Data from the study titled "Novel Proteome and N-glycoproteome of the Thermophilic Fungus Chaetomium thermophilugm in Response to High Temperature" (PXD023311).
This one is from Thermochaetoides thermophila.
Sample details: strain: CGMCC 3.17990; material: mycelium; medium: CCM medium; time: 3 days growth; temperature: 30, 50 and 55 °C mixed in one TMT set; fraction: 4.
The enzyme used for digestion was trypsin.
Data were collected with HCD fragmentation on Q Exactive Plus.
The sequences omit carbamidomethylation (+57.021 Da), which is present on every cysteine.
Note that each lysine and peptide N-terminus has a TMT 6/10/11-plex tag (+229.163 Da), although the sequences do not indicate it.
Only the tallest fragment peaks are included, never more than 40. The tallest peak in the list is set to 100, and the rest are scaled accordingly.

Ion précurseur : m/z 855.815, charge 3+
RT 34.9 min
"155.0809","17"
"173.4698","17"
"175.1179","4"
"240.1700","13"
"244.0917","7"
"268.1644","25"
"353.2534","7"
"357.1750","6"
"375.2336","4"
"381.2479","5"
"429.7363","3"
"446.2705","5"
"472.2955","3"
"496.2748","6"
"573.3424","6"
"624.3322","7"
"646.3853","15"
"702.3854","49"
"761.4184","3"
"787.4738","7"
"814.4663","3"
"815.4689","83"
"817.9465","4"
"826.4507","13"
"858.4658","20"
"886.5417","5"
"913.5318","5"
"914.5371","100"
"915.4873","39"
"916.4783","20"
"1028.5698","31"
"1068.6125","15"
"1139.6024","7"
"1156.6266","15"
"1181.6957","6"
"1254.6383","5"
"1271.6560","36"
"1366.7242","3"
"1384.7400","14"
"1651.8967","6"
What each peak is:
175.1179,y1 +R
375.2336,y3 +SL
446.2705,y4 +A
646.3853,y6 +SL
761.4184,y7 +D
858.4658,y8 +P
429.7363,y8++
915.4873,y9 +G
1028.5698,y10 +L
1156.6266,y11 +Q
1271.6560,y12 +N[Deamidated]
1384.7400,y13 +L
1651.8967,y16 +PGI
826.4507,y16++
472.2955,b2 +EL
573.3424,b3 +T
702.3854,b4 +E
815.4689,b5 +L
914.5371,b6 +V
1068.6125,b8 +PG
1181.6957,b9 +I
1139.6024,y11-NH3
1254.6383,y12-NH3
1366.7242,y13-H2O
817.9465,y16-NH3++
787.4738,a5
886.5417,a6
155.0809,internal-PG
244.0917,internal-N[Deamidated]Q
268.1644,internal-PGI
357.1750,internal-LN[Deamidated]Q
381.2479,internal-PGIL
496.2748,internal-PGILN[Deamidated]
624.3322,internal-PGILN[Deamidated]Q
Possible peptides:
  ELTELVPGILN[Deamidated]QLGPDSLASLR - 0.98
Chemical formula: C111[13C]4H194N27[15N]O37 | Theoretical neutral mass: 2564.4264 Da | Intensity explained: 90% | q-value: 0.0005 | Species: Chaetomium thermophilum | Observed mass: 2564.423 Da | Order not shown by the fragments: E1-L2, P7-G8, S17-L18, S20-L21